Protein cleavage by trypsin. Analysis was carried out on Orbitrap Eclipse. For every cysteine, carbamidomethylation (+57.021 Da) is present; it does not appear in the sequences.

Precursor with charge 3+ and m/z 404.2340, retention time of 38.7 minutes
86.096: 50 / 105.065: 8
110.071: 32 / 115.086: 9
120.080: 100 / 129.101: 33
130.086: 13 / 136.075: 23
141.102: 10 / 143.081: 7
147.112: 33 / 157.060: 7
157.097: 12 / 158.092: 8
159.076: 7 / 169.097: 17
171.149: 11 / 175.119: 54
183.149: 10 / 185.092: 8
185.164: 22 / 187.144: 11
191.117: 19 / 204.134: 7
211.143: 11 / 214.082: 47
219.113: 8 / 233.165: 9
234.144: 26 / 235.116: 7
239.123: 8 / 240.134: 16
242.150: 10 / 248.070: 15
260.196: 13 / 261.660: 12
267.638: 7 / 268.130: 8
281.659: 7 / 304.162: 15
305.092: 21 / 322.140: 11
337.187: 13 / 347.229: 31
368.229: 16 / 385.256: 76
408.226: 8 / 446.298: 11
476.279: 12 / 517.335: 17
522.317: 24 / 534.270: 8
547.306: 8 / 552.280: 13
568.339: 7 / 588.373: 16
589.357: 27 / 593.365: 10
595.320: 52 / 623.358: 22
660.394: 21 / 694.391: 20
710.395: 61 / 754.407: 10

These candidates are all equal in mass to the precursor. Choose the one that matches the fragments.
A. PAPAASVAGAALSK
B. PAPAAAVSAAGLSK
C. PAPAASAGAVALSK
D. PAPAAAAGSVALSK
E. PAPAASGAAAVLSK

Choice E, PAPAASGAAAVLSK. The counts of b and y ions that match are 6 for A, 6 for B, 8 for C, 7 for D and 10 for E.

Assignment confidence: fairly confident, 90%
Interpreted peaks: 147.112 [y1 +K] | 234.144 [y2 +S] | 347.229 [y3 +L] | 446.298 [y4 +V] | 517.335 [y5 +A] | 588.373 [y6 +A] | 169.097 [b2 +PA] | 337.187 [b4 +PA] | 408.226 [b5 +A] | 552.280 [b7 +SG] | 129.101 [y1-H2O] | 130.086 [y1-NH3] | 534.270 [b7-H2O] | 141.102 [a2] | 240.134 [int APA] | 242.150 [int AAV] | 86.096 [immonium L/I]